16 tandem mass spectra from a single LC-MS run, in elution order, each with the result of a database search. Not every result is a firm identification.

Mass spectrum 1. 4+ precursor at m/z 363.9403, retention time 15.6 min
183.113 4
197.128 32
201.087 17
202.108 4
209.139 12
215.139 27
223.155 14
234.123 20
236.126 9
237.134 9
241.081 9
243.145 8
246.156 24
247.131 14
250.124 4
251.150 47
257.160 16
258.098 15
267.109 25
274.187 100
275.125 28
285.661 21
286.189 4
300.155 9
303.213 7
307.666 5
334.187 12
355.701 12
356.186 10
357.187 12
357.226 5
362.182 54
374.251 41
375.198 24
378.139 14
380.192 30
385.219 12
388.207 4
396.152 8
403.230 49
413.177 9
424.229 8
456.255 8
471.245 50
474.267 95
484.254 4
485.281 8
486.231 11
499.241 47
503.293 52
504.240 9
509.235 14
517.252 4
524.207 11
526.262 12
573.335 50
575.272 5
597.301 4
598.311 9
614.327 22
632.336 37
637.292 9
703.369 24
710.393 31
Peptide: LLHEEQAEEARK, 90%
Matched peaks: 303.21 y2 | 374.25 y3 | 503.29 y4 | 632.34 y5 | 703.37 y6 | 286.19 y2-NH3 | 357.23 y3-NH3 | 485.28 y4-H2O | 243.15 y4-H2O(2+) | 614.33 y5-H2O | 307.67 y5-H2O(2+)

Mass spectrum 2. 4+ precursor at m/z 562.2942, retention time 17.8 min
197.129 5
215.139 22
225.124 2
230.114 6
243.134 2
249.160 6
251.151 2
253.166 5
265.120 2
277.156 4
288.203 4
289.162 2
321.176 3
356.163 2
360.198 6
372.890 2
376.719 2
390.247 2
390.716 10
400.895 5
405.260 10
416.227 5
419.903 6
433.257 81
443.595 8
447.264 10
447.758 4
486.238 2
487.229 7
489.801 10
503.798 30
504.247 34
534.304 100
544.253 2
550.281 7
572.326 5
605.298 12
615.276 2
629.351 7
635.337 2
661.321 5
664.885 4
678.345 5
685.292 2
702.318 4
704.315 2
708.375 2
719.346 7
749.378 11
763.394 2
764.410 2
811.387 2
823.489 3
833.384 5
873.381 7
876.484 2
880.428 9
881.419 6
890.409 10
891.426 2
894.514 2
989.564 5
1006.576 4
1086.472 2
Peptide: RRPNQQLLHGGVGNNTGSANR, 99%
Matched peaks: 289.16 y2 | 360.20 y3 | 504.25 y5 | 605.30 y6 | 719.35 y7 | 833.38 y8 | 890.41 y9 | 390.72 b6(2+) | 447.26 b7(2+) | 1006.58 b8 | 503.80 b8(2+) | 572.33 b9(2+) | 400.90 b10(3+) | 629.35 b11(2+) | 419.90 b11(3+) | 764.41 b14(2+) | 486.24 y5-H2O | 487.23 y5-NH3 | 702.32 y7-NH3 | 873.38 y9-NH3 | 1086.47 y12-NH3 | 635.34 b5-NH3 | 763.39 b6-NH3 | 876.48 b7-NH3 | 989.56 b8-NH3

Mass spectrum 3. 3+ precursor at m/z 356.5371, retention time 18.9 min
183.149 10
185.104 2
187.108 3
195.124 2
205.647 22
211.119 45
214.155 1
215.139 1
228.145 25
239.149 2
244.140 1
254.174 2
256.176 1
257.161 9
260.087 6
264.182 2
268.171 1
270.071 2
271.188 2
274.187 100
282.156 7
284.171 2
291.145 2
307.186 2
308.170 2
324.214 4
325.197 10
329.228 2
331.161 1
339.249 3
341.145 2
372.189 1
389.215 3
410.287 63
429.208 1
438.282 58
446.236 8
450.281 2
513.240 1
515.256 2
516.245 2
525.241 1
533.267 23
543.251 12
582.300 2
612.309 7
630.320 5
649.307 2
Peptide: ARPLPSGDVR, 99%
Matched peaks: 274.19 y2 | 389.22 y3 | 446.24 y4 | 533.27 y5 | 630.32 y6 | 228.15 b2 | 325.20 b3 | 438.28 b4 | 268.17 b5(2+) | 256.18 y2-H2O | 257.16 y2-NH3 | 372.19 y3-NH3 | 429.21 y4-NH3 | 515.26 y5-H2O | 516.25 y5-NH3 | 612.31 y6-H2O | 211.12 b2-NH3 | 307.19 b3-H2O | 308.17 b3-NH3 | 410.29 a4 | 260.09 int SGD

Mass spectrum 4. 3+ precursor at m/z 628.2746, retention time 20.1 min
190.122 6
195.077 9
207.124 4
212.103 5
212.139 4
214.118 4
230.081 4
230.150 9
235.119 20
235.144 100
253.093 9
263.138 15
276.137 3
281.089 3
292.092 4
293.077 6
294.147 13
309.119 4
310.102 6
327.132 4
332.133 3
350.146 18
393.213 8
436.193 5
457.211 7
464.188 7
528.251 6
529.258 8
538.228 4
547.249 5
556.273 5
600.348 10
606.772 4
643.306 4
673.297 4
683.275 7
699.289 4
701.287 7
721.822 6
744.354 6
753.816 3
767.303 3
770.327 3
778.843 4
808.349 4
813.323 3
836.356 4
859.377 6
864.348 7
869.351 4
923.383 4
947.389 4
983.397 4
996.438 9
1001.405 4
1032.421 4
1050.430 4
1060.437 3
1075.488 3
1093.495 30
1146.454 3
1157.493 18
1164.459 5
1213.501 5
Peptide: YVNPDHPHDTSYYM[+15.9949]K, 99%
Matched peaks: 294.15 y2 | 457.21 y3 | 808.35 y6 | 923.38 y7 | 1060.44 y8 | 1157.49 y9 | 753.82 y12(2+) | 263.14 b2 | 538.23 b9(2+) | 230.15 y2-CH4SO | 276.14 y2-H2O | 393.21 y3-CH4SO | 556.27 y4-CH4SO | 643.31 y5-CH4SO | 744.35 y6-CH4SO | 859.38 y7-CH4SO | 996.44 y8-CH4SO | 1093.50 y9-CH4SO | 721.82 y12-CH4SO(2+) | 235.14 a2 | 327.13 int NPD | 350.15 int PDH | 464.19 int NPDH | 701.29 int PHDTSY

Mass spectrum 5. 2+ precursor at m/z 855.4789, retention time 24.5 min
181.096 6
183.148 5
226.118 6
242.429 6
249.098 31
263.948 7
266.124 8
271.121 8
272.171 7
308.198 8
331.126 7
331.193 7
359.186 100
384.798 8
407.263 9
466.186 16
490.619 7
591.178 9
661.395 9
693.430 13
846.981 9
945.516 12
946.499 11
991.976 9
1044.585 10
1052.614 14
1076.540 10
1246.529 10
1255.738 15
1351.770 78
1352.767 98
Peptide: AMRPPLVASKPTASQR, 60%
Matched peaks: 945.52 y9 | 1044.59 y10 | 1351.77 y13 | 359.19 b3 | 331.19 a3 | 846.98 precursor-NH3(2+) | 308.20 int PPL | 407.26 int PPLV | 1352.77 y13+i

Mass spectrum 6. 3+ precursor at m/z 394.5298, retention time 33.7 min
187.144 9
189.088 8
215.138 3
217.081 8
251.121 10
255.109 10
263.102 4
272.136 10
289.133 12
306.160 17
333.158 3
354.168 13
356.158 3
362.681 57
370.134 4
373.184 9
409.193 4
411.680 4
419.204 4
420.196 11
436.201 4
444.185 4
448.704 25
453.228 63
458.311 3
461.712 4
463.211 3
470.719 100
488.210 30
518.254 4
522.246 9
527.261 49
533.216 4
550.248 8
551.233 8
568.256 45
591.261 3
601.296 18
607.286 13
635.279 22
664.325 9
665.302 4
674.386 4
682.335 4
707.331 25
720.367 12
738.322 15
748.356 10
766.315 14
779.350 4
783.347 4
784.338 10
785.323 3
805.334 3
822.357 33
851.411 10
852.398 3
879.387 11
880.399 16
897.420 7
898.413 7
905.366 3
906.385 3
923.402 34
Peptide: GAITDRDFMR, 99%
Matched peaks: 306.16 y2 | 453.23 y3 | 568.26 y4 | 362.68 y5(2+) | 420.20 y6(2+) | 470.72 y7(2+) | 527.26 y8(2+) | 289.13 y2-NH3 | 436.20 y3-NH3 | 550.25 y4-H2O | 551.23 y4-NH3 | 707.33 y5-NH3 | 354.17 y5-NH3(2+) | 822.36 y6-NH3 | 411.68 y6-NH3(2+) | 923.40 y7-NH3 | 461.71 y7-H2O(2+) | 518.25 y8-H2O(2+) | 187.14 int IT-CO | 189.09 int TD-CO | 215.14 int IT | 217.08 int TD | 263.10 int DF | 272.14 int DR | 373.18 int TDR | 419.20 int RDF | 488.21 int TDRD

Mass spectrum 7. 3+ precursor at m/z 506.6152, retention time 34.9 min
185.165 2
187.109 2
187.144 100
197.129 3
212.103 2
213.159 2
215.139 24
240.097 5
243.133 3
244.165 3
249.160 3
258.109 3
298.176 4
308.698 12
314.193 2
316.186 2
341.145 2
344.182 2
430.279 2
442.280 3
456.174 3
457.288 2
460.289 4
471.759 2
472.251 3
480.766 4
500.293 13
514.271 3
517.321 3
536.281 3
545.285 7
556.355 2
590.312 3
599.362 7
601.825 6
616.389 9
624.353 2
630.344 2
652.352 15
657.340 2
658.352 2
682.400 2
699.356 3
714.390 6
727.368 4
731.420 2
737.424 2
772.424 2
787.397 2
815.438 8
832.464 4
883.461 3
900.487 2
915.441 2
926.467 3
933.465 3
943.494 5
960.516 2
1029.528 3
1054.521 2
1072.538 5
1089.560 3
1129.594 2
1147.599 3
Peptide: TLTLEQTDVSVRR, 99%
Matched peaks: 517.32 y4 | 616.39 y5 | 308.70 y5(2+) | 731.42 y6 | 832.46 y7 | 960.52 y8 | 480.77 y8(2+) | 1089.56 y9 | 545.29 y9(2+) | 601.83 y10(2+) | 652.35 y11(2+) | 215.14 b2 | 316.19 b3 | 314.19 y2-NH3 | 500.29 y4-NH3 | 599.36 y5-NH3 | 714.39 y6-NH3 | 815.44 y7-NH3 | 943.49 y8-NH3 | 471.76 y8-H2O(2+) | 472.25 y8-NH3(2+) | 1072.54 y9-NH3 | 536.28 y9-H2O(2+) | 197.13 b2-H2O | 298.18 b3-H2O | 187.14 a2 | 187.11 int VS | 240.10 int EQ-H2O | 243.13 int LE | 258.11 int EQ | 344.18 int TLE | 442.28 int VSVR

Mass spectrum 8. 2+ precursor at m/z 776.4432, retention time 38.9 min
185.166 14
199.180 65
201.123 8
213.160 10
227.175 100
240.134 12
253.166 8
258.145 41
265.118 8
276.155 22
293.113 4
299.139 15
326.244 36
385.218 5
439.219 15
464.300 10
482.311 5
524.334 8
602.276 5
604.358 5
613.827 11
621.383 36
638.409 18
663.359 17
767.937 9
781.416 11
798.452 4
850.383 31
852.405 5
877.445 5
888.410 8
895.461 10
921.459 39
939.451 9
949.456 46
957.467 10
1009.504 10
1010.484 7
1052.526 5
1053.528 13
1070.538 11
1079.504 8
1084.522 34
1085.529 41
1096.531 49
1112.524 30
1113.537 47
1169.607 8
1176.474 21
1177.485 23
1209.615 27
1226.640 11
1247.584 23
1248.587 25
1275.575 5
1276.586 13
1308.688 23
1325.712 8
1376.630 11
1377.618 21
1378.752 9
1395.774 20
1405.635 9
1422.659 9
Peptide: LIVISNNC[+57.0215]PPIRR, 90%
Matched peaks: 638.41 y5 | 1226.64 y10 | 613.83 y10(2+) | 1325.71 y11 | 663.36 y11(2+) | 227.18 b2 | 326.24 b3 | 524.33 y4-NH3 | 621.38 y5-NH3 | 781.42 y6-NH3 | 895.46 y7-NH3 | 1009.50 y8-NH3 | 1096.53 y9-NH3 | 1209.62 y10-NH3 | 1308.69 y11-NH3 | 199.18 a2 | 767.94 precursor-NH3(2+) | 185.17 int IV-CO | 201.12 int IS | 213.16 int IV | 464.30 int PPIR

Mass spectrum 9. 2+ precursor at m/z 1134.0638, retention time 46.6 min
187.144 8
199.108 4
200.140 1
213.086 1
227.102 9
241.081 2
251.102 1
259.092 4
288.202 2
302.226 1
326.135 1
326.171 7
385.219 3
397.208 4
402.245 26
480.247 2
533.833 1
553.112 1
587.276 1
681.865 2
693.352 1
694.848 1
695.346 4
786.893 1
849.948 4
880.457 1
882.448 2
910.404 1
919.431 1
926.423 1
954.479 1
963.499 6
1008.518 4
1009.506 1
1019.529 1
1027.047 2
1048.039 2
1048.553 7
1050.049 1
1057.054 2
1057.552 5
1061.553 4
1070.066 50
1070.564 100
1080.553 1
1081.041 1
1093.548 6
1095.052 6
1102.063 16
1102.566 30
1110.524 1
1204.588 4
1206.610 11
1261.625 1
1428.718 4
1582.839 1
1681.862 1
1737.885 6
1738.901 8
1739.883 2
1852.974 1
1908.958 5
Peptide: TIPEVAM[+15.9949]M[+15.9949]RPTQYLSDNIR, 90%
Matched peaks: 288.20 y2 | 402.25 y3 | 880.46 y7 | 1008.52 y8 | 1206.61 y10 | 681.87 y11(2+) | 385.22 y3-NH3 | 587.28 y5-NH3 | 187.14 a2 | 1102.06 precursor-CH4SO(2+) | 1102.57 precursor-CH4SO(2+)+i

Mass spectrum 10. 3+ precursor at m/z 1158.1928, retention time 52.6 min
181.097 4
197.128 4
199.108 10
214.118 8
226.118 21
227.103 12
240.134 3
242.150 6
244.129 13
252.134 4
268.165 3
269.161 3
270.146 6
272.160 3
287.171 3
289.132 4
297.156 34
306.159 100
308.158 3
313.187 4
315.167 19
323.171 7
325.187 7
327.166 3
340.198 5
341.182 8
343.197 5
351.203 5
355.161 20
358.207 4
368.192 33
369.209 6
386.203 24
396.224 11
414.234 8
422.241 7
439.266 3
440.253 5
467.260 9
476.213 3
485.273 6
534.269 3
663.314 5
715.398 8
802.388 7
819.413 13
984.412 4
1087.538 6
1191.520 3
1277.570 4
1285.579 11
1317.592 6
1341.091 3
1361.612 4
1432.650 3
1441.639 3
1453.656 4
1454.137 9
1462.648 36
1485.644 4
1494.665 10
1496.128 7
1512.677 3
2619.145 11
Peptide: AAATAVPEQPTYNSSAAM[+15.9949]WMTTNQDRELDMR, 60% / AAATAVPEQPTYNSSAAMWM[+15.9949]TTNQDRELDMR, 25%
These differ only in where the modification sits.
Matched peaks (first sequence): 306.16 y2 | 534.27 y4 | 663.31 y5 | 819.41 y6 | 1494.67 y25(2+) | 214.12 b3 | 315.17 b4 | 386.20 b5 | 485.27 b6 | 289.13 y2-NH3 | 802.39 y6-NH3 | 1361.61 y11-NH3 | 984.41 y16-NH3(2+) | 1462.65 y25-CH4SO(2+) | 1485.64 y25-H2O(2+) | 297.16 b4-H2O | 368.19 b5-H2O | 467.26 b6-H2O | 287.17 a4 | 358.21 a5 | 181.10 int PT-H2O | 197.13 int VP | 199.11 int PT | 226.12 int QP | 227.10 int PE | 244.13 int AAT | 268.17 int AVP | 272.16 int TAV | 327.17 int QPT | 343.20 int ATAV | 355.16 int PEQ | 476.21 int PTYN

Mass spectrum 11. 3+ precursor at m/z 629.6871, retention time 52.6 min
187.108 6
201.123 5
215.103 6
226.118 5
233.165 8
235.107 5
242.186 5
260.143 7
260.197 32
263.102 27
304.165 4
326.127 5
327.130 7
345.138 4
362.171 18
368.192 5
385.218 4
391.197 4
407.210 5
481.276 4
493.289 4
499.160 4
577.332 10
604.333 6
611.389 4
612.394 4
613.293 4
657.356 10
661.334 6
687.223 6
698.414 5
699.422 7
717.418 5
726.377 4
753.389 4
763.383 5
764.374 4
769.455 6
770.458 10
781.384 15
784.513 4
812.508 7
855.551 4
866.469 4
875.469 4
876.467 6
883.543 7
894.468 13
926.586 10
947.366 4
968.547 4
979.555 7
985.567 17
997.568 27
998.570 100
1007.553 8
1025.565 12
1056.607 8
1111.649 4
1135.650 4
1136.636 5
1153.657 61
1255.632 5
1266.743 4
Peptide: MKFDVLPAPTREEILK, 90%
Matched peaks: 260.20 y2 | 985.57 y8 | 493.29 y8(2+) | 1056.61 y9 | 1153.66 y10 | 577.33 y10(2+) | 1266.74 y11 | 260.14 b2 | 407.21 b3 | 242.19 y2-H2O | 769.46 y6-H2O | 968.55 y8-NH3 | 1135.65 y10-H2O | 1136.64 y10-NH3 | 362.17 int FDV | 391.20 int KFD | 613.29 int PTREE | 726.38 int PTREEI

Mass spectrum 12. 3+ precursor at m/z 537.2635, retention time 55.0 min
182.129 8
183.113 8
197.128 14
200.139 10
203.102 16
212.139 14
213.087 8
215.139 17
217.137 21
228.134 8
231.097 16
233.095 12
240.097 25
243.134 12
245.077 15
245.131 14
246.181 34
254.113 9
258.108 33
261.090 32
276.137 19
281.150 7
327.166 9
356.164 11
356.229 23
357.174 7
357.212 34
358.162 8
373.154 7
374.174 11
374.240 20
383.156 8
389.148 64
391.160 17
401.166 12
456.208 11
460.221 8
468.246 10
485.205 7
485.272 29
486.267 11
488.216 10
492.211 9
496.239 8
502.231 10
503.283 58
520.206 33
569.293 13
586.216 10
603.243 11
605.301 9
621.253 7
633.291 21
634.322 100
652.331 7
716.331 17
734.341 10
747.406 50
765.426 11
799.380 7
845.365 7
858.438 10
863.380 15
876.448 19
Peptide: M[+15.9949]KDELTELMEQVK, 99%
Matched peaks: 246.18 y2 | 374.24 y3 | 503.28 y4 | 634.32 y5 | 747.41 y6 | 876.45 y7 | 276.14 b2 | 391.16 b3 | 520.21 b4 | 633.29 b5 | 734.34 b6 | 863.38 b7 | 356.23 y3-H2O | 357.21 y3-NH3 | 485.27 y4-H2O | 858.44 y7-H2O | 212.14 b2-CH4SO | 327.17 b3-CH4SO | 373.15 b3-H2O | 456.21 b4-CH4SO | 569.29 b5-CH4SO | 716.33 b6-H2O | 799.38 b7-CH4SO | 845.37 b7-H2O | 492.21 a4 | 197.13 int LT-H2O | 200.14 int QV-CO | 203.10 int TE-CO | 213.09 int TE-H2O | 215.14 int LT | 217.14 int LM-CO | 228.13 int QV | 231.10 int TE | 233.10 int ME-CO | 240.10 int EQ-H2O | 243.13 int EL | 245.08 int DE | 245.13 int LM | 258.11 int EQ | 261.09 int ME | 356.16 int ELM-H2O | 357.17 int EQV | 358.16 int DEL | 374.17 int ELM | 389.15 int MEQ | 488.22 int MEQV | 502.23 int LMEQ

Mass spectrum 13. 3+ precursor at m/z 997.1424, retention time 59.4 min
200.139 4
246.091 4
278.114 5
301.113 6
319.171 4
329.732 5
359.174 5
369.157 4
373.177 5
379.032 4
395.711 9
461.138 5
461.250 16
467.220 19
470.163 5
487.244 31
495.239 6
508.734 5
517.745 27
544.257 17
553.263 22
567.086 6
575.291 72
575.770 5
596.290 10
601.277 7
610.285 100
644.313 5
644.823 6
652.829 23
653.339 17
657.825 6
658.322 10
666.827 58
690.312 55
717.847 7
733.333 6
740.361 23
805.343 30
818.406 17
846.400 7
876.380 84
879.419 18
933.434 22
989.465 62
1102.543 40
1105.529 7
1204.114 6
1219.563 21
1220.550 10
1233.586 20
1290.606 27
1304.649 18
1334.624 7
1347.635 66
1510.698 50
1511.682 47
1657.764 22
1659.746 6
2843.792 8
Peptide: GLC[+57.0215]RPPHDTANLFYGGMLLADDNAGSAR, 99%
Matched peaks: 461.25 y5 | 575.29 y6 | 690.31 y7 | 805.34 y8 | 876.38 y9 | 989.47 y10 | 495.24 y10(2+) | 1102.54 y11 | 1233.59 y12 | 1290.61 y13 | 1347.64 y14 | 1510.70 y15 | 1657.76 y16 | 487.24 b4 | 818.41 b7 | 933.43 b8 | 467.22 b8(2+) | 517.75 b9(2+) | 1105.53 b10 | 553.26 b10(2+) | 1219.56 b11 | 610.29 b11(2+) | 666.83 b12(2+) | 740.36 b13(2+) | 544.26 b10-H2O(2+) | 601.28 b11-H2O(2+) | 657.83 b12-H2O(2+) | 246.09 int GGM | 278.11 int YGG | 301.11 int DNA | 359.17 int GGML

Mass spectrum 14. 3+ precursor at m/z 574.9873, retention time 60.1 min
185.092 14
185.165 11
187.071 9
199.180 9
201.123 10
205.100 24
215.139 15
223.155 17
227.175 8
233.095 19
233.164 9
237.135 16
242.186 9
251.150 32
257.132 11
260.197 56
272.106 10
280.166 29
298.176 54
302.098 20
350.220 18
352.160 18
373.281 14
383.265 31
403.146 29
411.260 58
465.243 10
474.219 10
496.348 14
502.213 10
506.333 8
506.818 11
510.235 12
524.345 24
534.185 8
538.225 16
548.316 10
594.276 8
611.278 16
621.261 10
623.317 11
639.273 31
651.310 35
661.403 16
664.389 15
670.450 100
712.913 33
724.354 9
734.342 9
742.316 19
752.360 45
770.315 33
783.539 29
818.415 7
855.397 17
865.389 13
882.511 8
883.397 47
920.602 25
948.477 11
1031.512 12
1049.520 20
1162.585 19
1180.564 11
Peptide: AVMTGEDVHLPSLIIK, 90%
Matched peaks: 260.20 y2 | 373.28 y3 | 670.45 y6 | 783.54 y7 | 242.19 y2-H2O | 383.27 y7-H2O(2+)

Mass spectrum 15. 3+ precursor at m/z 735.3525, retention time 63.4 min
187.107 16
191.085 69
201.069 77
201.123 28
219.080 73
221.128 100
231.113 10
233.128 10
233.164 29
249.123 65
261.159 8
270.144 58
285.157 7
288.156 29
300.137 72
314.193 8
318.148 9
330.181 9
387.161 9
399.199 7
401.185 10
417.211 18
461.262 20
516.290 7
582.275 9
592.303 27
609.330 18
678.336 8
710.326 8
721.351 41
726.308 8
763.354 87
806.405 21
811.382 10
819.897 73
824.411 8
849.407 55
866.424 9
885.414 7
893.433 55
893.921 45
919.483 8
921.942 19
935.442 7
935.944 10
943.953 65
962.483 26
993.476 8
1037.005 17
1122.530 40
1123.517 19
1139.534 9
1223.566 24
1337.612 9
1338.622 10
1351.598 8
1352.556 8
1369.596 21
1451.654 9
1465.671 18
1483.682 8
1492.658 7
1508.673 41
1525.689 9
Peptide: MSVTFIGNNTC[+57.0215]IQEMFRR, 99%
Matched peaks: 609.33 y4 | 866.42 y6 | 1139.53 y8 | 1525.69 y12 | 763.35 y12(2+) | 819.90 y13(2+) | 893.43 y14(2+) | 943.95 y15(2+) | 993.48 y16(2+) | 1037.01 y17(2+) | 219.08 b2 | 318.15 b3 | 1338.62 b12 | 314.19 y2-NH3 | 461.26 y3-NH3 | 592.30 y4-NH3 | 721.35 y5-NH3 | 849.41 y6-NH3 | 962.48 y7-NH3 | 1122.53 y8-NH3 | 1223.57 y9-NH3 | 1337.61 y10-NH3 | 1451.65 y11-NH3 | 1508.67 y12-NH3 | 811.38 y13-NH3(2+) | 935.44 y15-NH3(2+) | 201.07 b2-H2O | 300.14 b3-H2O | 401.19 b4-H2O | 191.09 a2 | 187.11 int SV | 201.12 int VT | 221.13 int TF-CO | 231.11 int TF-H2O | 233.16 int FI-CO | 249.12 int TF | 261.16 int FI | 270.14 int SVT-H2O | 285.16 int IGN | 288.16 int SVT | 387.16 int GNNT | 399.20 int IGNN | 935.94 y15-NH3(2+)+i

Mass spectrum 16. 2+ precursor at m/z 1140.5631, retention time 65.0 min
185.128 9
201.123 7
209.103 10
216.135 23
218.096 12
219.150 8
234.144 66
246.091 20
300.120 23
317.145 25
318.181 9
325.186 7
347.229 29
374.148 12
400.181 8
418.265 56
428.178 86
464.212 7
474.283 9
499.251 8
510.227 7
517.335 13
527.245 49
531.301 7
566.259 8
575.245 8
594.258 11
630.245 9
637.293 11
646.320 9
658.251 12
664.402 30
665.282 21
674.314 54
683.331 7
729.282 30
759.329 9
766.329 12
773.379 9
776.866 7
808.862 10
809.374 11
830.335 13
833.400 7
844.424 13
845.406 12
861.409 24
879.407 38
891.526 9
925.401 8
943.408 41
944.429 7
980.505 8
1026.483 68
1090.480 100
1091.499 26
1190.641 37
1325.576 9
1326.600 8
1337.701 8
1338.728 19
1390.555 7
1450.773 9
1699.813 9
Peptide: NMAGM[+15.9949]HATLFPSDQVFVALSK, 99%
Matched peaks: 234.14 y2 | 347.23 y3 | 418.27 y4 | 517.34 y5 | 664.40 y6 | 891.53 y8 | 1190.64 y11 | 1337.70 y12 | 246.09 b2 | 374.15 b4 | 729.28 b7 | 830.34 b8 | 943.41 b9 | 1090.48 b10 | 759.33 b14(2+) | 808.86 b15(2+) | 216.14 y2-H2O | 665.28 b7-CH4SO | 766.33 b8-CH4SO | 879.41 b9-CH4SO | 925.40 b9-H2O | 1026.48 b10-CH4SO | 218.10 a2 | 185.13 int AL | 201.12 int LS | 209.10 int HA | 300.12 int PSD | 318.18 int FVA | 428.18 int PSDQ | 527.25 int PSDQV | 674.31 int PSDQVF

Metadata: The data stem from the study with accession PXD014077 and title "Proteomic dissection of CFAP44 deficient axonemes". organism=Leishmania mexicana MHOM/GT/2001/U1103. Digest: trypsin. Data were collected with HCD fragmentation on Q Exactive.